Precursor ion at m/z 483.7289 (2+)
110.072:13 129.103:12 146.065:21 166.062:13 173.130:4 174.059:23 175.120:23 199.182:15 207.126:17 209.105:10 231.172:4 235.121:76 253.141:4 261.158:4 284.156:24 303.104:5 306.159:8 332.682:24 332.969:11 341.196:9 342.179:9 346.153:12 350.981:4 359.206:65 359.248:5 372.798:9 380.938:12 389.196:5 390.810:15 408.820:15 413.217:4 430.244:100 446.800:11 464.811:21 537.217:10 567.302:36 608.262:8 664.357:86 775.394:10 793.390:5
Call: [+42.0106]-MEPHAPSR (99%)
Molecular formula: C40H63N13O13S
Calculated monoisotopic mass: 965.4389 Da
Precursor error: +4.5 ppm
Intensity explained: 75%
Cleavages seen: 6 of 7
Taxon: Homo sapiens
Assignments:
430.244	y4
664.357	y6
235.121	internal PH
359.206	y3
567.302	y5
284.156	y5^2
332.682	y6^2
174.059	b1
175.120	y1
146.065	a1
207.126	internal PH-CO
110.072	H immonium
537.217	b4
209.105	internal HA
775.394	y7-H2O
341.196	y3-H2O
342.179	y3-NH3
306.159	internal PHA
303.104	b2
413.217	y4-NH3

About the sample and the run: Sampled organism(s): Homo sapiens. The data were collected using HCD fragmentation.